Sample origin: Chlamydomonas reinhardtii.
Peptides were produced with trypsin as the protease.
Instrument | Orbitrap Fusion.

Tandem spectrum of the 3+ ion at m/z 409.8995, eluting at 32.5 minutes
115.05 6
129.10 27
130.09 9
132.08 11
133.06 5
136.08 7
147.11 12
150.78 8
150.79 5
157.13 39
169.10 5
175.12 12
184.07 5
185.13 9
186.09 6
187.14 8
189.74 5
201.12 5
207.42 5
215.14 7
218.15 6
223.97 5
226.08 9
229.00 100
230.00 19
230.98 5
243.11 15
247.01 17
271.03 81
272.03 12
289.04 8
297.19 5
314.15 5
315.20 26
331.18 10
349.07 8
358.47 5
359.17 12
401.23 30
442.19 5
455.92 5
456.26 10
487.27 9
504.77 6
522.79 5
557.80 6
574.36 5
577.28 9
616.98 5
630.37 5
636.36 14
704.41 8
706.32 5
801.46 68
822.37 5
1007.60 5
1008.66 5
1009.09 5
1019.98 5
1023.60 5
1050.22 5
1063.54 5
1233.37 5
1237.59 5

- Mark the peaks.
  y8: 801.46
a2: 157.13
y8²⁺: 401.23
y1-H2O: 129.10
y3: 315.20
y1: 147.11
int PGGF: 359.17
b2: 185.13
y1-NH3: 130.09
int PGGFK: 487.27
y7: 704.41
y11²⁺: 557.80
y2: 218.15
y2-NH3: 201.12
int ANQ: 314.15
y3-H2O: 297.19

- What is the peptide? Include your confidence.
  LANQPGGFKPAK
Confidence in the match: 99%
Alternative assignments: nothing close

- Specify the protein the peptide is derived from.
  phenylalanine--tRNA ligase (CHLRE_09g389430v5, A8J168), residues 340 to 351.